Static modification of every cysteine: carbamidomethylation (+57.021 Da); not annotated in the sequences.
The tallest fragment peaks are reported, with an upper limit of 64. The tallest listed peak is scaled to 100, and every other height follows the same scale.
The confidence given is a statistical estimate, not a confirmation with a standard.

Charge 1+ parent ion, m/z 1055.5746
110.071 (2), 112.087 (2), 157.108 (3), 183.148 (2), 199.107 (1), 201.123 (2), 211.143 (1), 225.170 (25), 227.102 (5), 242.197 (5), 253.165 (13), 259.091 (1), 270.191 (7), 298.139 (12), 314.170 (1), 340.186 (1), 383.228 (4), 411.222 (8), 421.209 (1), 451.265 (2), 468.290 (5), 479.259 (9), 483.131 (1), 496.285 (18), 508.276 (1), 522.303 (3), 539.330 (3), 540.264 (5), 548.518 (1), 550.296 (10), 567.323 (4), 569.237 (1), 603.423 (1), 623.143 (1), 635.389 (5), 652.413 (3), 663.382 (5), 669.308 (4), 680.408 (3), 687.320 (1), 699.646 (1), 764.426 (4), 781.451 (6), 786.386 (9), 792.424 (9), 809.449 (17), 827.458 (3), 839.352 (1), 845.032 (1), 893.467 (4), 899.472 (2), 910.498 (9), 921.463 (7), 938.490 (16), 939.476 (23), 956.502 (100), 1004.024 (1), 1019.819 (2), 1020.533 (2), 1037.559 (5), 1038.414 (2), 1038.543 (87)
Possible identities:
1. RLPEAIEEV - 99%
PTMs: none
Formula: C46H78N12O16
Monoisotopic mass: 1054.5659 Da
Mass error: +1.4 ppm
Intensity explained: 57%
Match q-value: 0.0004
Protein: Glyoxylate reductase/hydroxypyruvate reductase (GRHPR, Q9UBQ7)
Protein positions: 125-133
Fragment matches: 112.087 = R-NH3 immonium, 183.148 = int LP-CO, 199.107 = int PE-CO, 211.143 = int LP, 227.102 = int PE, 242.197 = a2, 259.091 = int EE, 270.191 = b2, 298.139 = int PEA, 314.170 = int EAI, 340.186 = int LPE, 411.222 = int LPEA, 468.290 = a4, 479.259 = b4-NH3, 496.285 = b4, 539.330 = a5, 540.264 = int PEAIE, 550.296 = b5-NH3, 567.323 = b5, 652.413 = a6, 663.382 = b6-NH3, 669.308 = int PEAIEE, 680.408 = b6, 781.451 = a7, 786.386 = y7, 792.424 = b7-NH3, 809.449 = b7, 899.472 = y8, 910.498 = a8, 921.463 = b8-NH3, 938.490 = b8, 1037.559 = precursor-H2O, 1038.543 = precursor-NH3

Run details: Conditions of this sample: organism: Homo sapiens infected with Mycobacterium bovis BCG; strain: THP-1; material: macrophage-like cells (PMA-differentiated); treatment: infection with BCG-GFP; extract: HLA class I-bound peptides (W6/32 immunoprecipitation); fraction: pooled odd HPLC fractions. Enzyme field: none; sample not digested. Run on Orbitrap Fusion Lumos.